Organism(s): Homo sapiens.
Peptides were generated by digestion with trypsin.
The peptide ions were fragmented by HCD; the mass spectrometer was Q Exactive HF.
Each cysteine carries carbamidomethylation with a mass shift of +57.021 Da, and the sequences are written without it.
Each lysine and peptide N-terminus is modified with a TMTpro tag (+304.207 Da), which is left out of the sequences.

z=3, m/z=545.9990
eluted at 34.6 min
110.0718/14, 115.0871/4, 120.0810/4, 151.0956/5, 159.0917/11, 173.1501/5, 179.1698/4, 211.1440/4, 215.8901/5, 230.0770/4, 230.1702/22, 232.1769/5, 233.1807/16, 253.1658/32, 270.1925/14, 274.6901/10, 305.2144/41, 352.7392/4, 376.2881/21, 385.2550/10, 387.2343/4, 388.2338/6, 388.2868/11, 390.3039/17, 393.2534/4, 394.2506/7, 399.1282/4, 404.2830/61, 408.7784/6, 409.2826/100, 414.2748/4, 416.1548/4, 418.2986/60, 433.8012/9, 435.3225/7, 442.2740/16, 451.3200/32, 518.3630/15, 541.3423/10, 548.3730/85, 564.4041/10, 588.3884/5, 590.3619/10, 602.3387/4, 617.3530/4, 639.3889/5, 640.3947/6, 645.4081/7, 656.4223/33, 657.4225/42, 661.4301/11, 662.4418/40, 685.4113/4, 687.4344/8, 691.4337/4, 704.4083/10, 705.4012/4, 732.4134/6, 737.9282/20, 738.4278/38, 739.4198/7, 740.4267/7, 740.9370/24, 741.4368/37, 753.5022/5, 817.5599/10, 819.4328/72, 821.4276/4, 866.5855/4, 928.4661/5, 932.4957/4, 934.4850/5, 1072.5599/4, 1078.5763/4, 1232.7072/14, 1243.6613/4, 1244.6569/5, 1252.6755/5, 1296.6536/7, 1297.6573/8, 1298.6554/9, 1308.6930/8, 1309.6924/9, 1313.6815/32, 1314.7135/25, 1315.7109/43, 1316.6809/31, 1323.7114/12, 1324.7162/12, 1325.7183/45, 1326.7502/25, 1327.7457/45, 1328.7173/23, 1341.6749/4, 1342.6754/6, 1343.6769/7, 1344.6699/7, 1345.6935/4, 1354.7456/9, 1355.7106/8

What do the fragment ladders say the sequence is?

The neutral mass of the precursor (m/z 545.9990, 3+) is 1634.975 Da.

y series, C-terminal residue first, counted from water plus a proton (19.018):
y1 451.3200: +432.3022 = K(+304.21)
y2 548.3730: +97.0530 = P
y4 817.5599: +269.1869 = possibly L/I + R
y? 1232.7072: +415.1473 = a gap (residues unknown)
Last y -> MH+ (whole peptide): 403.28 = V with the terminal +304.21

b series, reading in from the N-terminus, initial value a proton (1.007):
b1 404.2830: +403.2757 = V with the terminal +304.21
b2 590.3619: +186.0789 = W
b3 704.4083: +114.0464 = N
b4 819.4328: +115.0245 = D

That gives VWND<269.1869>PK; these steps do not settle the rest.

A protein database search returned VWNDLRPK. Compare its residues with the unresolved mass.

LR weighs 269.185, for the gap of 269.1869.
Calculated mass 1634.975 Da; observed 1634.975 Da.

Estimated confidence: very high, 99%
What each peak is: 159.0917 imm W, 274.6901 y2++, 305.2144 whole tag, 352.7392 y3++, 376.2881 a1, 404.2830 b1, 409.2826 y4++, 416.1548 internal-WND, 451.3200 y1, 548.3730 y2, 590.3619 b2, 704.4083 b3, 817.5599 y4, 819.4328 b4, 1232.7072 y7